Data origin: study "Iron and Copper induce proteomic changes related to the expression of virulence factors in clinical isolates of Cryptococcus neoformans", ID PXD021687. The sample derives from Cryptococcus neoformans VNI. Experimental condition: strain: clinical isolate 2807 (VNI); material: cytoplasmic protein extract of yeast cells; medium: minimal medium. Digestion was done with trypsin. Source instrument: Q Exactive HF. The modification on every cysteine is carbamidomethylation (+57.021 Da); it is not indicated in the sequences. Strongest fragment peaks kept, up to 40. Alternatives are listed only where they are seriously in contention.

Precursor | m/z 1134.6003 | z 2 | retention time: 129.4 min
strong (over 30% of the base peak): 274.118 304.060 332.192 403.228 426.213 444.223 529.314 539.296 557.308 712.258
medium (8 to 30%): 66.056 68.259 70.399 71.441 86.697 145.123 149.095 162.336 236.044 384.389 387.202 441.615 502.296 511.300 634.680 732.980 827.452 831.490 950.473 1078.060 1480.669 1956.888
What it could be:
1. SWLGLPVSVNSVSDPIDVANAK (90%)
Calculated mass: 2267.1798 Da; Mass error: +2.8 ppm; Intensity explained: 56%; Backbone bonds with an ion: 8 of 21; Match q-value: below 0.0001; From protein: Cytoplasmic protein (CNAG_05657, J9VXU1); Position in protein: 132-153; Protein's organism: Cryptococcus neoformans; Precursor neutral mass: 2267.186 Da; Stretches of unproven order: S1-W2, P6-D14, P15-D17, N20-K22
Annotation:
m/z 274.118: b2
m/z 332.192: y3
m/z 387.202: b3
m/z 403.228: y4
m/z 426.213: b4-18
m/z 444.223: b4
m/z 502.296: y5
m/z 529.314: a5
m/z 539.296: b5-18
m/z 557.308: b5
m/z 827.452: y8